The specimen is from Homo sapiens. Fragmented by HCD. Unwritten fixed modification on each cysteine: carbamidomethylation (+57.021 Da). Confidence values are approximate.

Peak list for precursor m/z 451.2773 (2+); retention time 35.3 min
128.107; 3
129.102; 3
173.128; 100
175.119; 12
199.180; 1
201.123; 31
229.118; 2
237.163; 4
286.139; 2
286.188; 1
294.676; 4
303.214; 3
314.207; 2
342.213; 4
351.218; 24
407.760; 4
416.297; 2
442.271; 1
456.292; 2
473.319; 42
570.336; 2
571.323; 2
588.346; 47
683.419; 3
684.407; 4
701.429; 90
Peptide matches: {"SLIDGIKR": "50%", "SILDGLKR": "50%"}
Mass alone cannot separate the I and L versions.
Peak assignments for the first candidate:
173.128: a2
175.119: y1
201.123: b2
229.118: int. ID
237.163: y4^2
286.139: int. IDG
286.188: y2-17
294.676: y5^2
303.214: y2
314.207: b3
342.213: y6-18^2
351.218: y6^2
407.760: y7^2
416.297: y3
442.271: precursor-18^2
456.292: y4-17
473.319: y4
570.336: y5-18
571.323: y5-17
588.346: y5
683.419: y6-18
684.407: y6-17
701.429: y6